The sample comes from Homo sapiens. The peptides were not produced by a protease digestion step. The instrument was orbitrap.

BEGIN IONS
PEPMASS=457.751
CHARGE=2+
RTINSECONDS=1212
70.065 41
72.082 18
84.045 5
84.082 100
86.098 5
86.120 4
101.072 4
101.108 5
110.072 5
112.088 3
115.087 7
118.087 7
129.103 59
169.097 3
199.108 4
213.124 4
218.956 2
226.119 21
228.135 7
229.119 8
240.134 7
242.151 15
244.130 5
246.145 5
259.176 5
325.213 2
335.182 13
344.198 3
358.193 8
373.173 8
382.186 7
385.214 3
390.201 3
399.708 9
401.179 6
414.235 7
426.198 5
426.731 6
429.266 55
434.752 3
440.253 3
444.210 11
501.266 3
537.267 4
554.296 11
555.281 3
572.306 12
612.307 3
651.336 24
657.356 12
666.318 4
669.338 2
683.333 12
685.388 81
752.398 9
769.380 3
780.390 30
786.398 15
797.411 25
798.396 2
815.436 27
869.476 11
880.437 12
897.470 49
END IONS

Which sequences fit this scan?
* KEDKAPQV, probability 99%

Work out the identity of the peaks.
ion	m/z
y1+	118.087
y2+	246.145
y4+	414.235
y6+	657.356
y7+	786.398
b3+	373.173
b4+	501.266
b5+	572.306
b6++	335.182
b7+	797.411
y2-H2O+	228.135
y2-NH3+	229.119
y7-NH3+	769.380
b2-H2O+	240.134
b5-H2O+	554.296
b5-NH3+	555.281
b7-NH3+	780.390
b7-H2O++	390.201
a1+	101.108
int EDKA	444.210
P immonium	70.065
V immonium	72.082
E-H2O immonium	84.045
K-NH3 immonium	84.082
Q immonium	101.072

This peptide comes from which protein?
Glycine--tRNA ligase (GARS1, P41250), residues 82 to 89.

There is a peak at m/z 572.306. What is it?
m/z 572.306 = b5+; the first 5 residues (KEDKA), charge 1+.

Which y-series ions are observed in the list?
y1, y2, y4, y6 and y7.

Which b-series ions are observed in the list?
b3, b4, b5, b6 and b7.